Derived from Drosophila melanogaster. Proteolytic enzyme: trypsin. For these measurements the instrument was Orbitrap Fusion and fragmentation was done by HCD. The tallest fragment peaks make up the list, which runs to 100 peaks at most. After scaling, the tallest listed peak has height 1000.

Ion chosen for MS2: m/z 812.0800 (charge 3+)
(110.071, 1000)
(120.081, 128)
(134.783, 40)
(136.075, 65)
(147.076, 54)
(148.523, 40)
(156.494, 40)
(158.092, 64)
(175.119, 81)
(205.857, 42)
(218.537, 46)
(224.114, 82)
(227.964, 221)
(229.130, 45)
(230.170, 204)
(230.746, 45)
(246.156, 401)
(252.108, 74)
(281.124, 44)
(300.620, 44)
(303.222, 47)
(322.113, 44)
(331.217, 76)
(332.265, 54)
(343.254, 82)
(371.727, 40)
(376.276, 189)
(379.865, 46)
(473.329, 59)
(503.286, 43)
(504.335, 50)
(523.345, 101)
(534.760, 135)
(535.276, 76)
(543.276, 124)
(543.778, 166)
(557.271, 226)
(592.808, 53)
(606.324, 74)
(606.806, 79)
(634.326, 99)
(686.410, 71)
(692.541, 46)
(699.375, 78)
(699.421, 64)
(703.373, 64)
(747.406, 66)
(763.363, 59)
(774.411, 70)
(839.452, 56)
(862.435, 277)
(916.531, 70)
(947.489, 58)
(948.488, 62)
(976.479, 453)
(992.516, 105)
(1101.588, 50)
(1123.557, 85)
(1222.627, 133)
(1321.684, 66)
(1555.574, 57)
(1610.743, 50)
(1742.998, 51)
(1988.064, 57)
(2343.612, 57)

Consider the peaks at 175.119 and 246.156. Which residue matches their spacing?
The residue mass of alanine (A) is 71.037, which matches the gap of 71.037.

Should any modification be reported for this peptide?
Yes, as follows: a TMT 6/10/11-plex tag on the N-terminus and carbamidomethylation on C2.

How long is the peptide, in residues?
Residue count: 20.

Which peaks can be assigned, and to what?
ion	m/z
immonium H	110.071
immonium F	120.081
y1-NH3	158.092
y1	175.119
internal NH-CO	224.114
y2-NH3	229.130
tag ion	230.170
y2	246.156
internal NH	252.108
b1	343.254
b2	503.286
b7²⁺	557.271
a3	606.324
b8²⁺	606.806
b3	634.326
y7	703.373
b4	747.406
y8	774.411
b5	862.435
a6	948.488
b6	976.479
y10	992.516
y11	1123.557
y12	1222.627
y13	1321.684

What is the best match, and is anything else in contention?
[TMT6plex]-IC[Carbamidomethyl]MLDNHVVMAFAGLTADAR (confident, 99%)

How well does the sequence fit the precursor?
The calculated value is m/z 812.0796, and the resulting error is +0.5 ppm.

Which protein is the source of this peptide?
Proteasome subunit alpha type-7-1 (Prosalpha4, P22769), residues 64 to 83.